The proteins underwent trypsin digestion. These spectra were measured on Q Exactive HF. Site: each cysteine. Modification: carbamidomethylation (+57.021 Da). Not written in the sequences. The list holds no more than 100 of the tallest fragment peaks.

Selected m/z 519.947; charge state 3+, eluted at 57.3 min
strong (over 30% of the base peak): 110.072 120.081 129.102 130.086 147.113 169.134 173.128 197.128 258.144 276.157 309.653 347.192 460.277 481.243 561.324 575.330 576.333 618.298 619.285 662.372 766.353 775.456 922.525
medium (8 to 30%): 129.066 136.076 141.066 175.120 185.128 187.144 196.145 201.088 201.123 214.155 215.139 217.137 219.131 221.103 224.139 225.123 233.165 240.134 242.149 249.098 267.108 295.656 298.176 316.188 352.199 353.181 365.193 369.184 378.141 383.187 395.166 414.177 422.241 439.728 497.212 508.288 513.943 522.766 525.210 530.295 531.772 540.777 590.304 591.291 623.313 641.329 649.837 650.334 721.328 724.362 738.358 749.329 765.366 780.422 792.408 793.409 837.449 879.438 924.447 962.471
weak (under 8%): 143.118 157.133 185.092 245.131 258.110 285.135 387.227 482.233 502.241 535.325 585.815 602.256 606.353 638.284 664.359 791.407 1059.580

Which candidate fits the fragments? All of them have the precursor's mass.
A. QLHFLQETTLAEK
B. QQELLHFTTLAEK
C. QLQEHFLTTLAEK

Option C. In terms of matched b and y ions, the counts are 8 for A, 8 for B and 11 for C.

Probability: 99%
Matched peaks:
- imm(H), 110.072
- imm(F), 120.081
- y1-H2O, 129.102
- y1-NH3, 130.086
- y1, 147.113
- LA-CO internal, 157.133
- LA internal, 185.128
- LT-CO internal, 187.144
- LT-H2O internal, 197.128
- AE internal, 201.088
- a2, 214.155
- LT internal, 215.139
- b2-H2O, 224.139
- b2-NH3, 225.123
- b2, 242.149
- EH-H2O internal, 249.098
- QE internal, 258.110
- y2-H2O, 258.144
- EH internal, 267.108
- y2, 276.157
- HF internal, 285.135
- LTT-H2O internal, 298.176
- b5-H2O²⁺, 309.653
- LTT internal, 316.188
- y3, 347.192
- b3-H2O, 352.199
- b3-NH3, 353.181
- b6-H2O²⁺, 383.187
- TTLA internal, 387.227
- QEH internal, 395.166
- EHF internal, 414.177
- b7-H2O²⁺, 439.728
- y4, 460.277
- b4-H2O, 481.243
- precursor-H2O³⁺, 513.943
- y9²⁺, 530.295
- b9-H2O²⁺, 540.777
- y5, 561.324
- y10-H2O²⁺, 585.815
- b5-H2O, 618.298
- b5-NH3, 619.285
- y11-H2O²⁺, 649.837
- y11-NH3²⁺, 650.334
- y6, 662.372
- b6-H2O, 765.366
- b6-NH3, 766.353
- y7, 775.456
- b7-NH3, 879.438
- y8, 922.525
- y9, 1059.580